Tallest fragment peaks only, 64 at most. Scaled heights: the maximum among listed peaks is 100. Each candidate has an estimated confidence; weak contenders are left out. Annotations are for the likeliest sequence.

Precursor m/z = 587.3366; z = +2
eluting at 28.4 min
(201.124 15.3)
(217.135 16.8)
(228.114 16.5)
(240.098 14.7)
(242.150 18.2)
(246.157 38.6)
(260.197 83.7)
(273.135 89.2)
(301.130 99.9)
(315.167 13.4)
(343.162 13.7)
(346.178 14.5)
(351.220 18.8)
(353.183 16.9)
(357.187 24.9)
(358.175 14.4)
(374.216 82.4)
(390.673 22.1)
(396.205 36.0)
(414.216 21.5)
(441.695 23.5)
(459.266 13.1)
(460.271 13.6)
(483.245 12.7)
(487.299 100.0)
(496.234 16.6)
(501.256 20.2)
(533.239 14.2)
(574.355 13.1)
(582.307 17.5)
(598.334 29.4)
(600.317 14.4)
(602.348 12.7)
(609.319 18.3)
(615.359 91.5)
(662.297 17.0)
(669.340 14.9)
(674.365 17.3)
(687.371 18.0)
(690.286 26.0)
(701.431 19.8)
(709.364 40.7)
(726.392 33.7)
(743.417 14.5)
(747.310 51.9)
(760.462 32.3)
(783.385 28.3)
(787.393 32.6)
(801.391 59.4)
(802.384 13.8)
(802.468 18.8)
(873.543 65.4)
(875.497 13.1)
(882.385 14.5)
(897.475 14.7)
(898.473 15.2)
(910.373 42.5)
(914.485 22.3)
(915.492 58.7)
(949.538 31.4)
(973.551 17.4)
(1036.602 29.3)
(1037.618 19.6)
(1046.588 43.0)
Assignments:
260.20  y2 +LK
574.36  y5 +SNI
760.46  y7 +SV
873.54  y8 +I
1036.60  y9 +Y
301.13  b2 +HY
414.22  b3 +I
600.32  b5 +SV
801.39  b7 +SN
914.49  b8 +I
396.21  b3-H2O
582.31  b5-H2O
669.34  b6-H2O
783.39  b7-H2O
273.14  a2
315.17  int. SNI
Best hit: HYISVSNILK (prob. 0.99)
Molecular formula: C54H88N14O15 | Monoisotopic mass: 1172.6554 Da | Matched intensity: 34% | Cleavages seen: 6 of 9 | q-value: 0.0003 | Taxon: Galleria mellonella | Measured neutral mass: 1172.659 Da | Residues whose order the peaks leave open: S4-V5, S6-N7, L9-K10

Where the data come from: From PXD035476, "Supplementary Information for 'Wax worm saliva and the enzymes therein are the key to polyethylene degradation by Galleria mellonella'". Organism: Galleria mellonella. The sample: material: saliva; time: larva; medium: beeswax. Enzymatic digestion was performed using trypsin. Instrument: Q Exactive HF.